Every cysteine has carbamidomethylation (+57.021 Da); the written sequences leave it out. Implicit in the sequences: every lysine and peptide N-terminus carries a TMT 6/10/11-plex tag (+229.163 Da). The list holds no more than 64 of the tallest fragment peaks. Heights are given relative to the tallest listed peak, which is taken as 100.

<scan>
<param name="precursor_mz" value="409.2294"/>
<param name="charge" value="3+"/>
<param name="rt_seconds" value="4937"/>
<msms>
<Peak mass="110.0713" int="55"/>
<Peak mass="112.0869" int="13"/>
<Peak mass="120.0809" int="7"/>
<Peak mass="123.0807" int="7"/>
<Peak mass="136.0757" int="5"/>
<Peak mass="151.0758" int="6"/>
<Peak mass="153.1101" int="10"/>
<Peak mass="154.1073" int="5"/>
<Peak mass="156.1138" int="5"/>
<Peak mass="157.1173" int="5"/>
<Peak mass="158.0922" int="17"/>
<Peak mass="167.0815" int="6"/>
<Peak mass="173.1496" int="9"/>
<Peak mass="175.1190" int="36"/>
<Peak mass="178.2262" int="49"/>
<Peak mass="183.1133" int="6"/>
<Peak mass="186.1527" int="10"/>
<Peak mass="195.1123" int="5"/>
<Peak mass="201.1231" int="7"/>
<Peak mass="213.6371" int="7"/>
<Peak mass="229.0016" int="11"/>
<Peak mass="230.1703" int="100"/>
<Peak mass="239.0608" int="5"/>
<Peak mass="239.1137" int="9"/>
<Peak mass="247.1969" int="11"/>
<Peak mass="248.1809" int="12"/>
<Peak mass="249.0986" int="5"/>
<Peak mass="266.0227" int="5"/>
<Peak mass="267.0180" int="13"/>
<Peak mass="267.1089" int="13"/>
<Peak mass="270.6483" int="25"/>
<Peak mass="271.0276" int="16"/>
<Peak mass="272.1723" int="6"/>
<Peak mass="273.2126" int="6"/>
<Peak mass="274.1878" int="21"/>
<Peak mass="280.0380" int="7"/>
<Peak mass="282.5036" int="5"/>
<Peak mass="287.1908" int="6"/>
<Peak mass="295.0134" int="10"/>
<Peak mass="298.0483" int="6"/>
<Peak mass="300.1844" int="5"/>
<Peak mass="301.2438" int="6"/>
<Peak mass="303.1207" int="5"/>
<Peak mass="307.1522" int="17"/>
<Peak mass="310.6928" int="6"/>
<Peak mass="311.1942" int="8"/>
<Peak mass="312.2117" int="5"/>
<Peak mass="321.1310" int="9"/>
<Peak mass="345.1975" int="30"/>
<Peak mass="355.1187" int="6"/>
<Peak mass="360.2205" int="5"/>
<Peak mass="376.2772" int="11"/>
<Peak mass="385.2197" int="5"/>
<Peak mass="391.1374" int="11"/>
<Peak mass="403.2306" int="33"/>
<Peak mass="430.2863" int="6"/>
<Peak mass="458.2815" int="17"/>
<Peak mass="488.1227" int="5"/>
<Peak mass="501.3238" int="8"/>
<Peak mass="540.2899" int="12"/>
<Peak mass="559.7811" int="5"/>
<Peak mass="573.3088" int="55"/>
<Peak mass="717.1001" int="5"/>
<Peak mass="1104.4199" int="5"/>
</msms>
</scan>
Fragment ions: y1 +R = 175.1190, y2 +V = 274.1878, y3 +E = 403.2306, y4 +H = 540.2899, y4²⁺ = 270.6483, b1 +D = 345.1975, b2 +I = 458.2815, b3 +D = 573.3088, y1-NH3 = 158.0922, y3-H2O = 385.2197, a2 = 430.2863, immonium H = 110.0713, immonium R-NH3 = 112.0869, whole tag = 230.1703
Rank 1: DIDIHEVR (confidence 0.99)
Molecular formula: C50[13C]4H89N14[15N]O17 | Theoretical neutral mass: 1224.6665 Da | Mass error: -0.1 ppm | Cleavages seen: 7 of 7 | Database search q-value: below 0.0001 | Source protein: Heterogeneous nuclear ribonucleoprotein U (Hnrnpu, Q8VEK3) | Protein positions: 329-336 | Order taken from the database: none

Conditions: The sample under study is from Mus musculus. Experimental condition: strain: mouse embryonic fibroblasts; material: cells; medium: 25 mM glucose medium; extract: Fe-NTA phosphopeptide enrichment; mixed genotypes: IRE1 knockout and IRE1 knockout with IRE1-HA re-expression. The digest was prepared with trypsin. The fragmentation method was HCD, and the measurements were made on Orbitrap Fusion Lumos.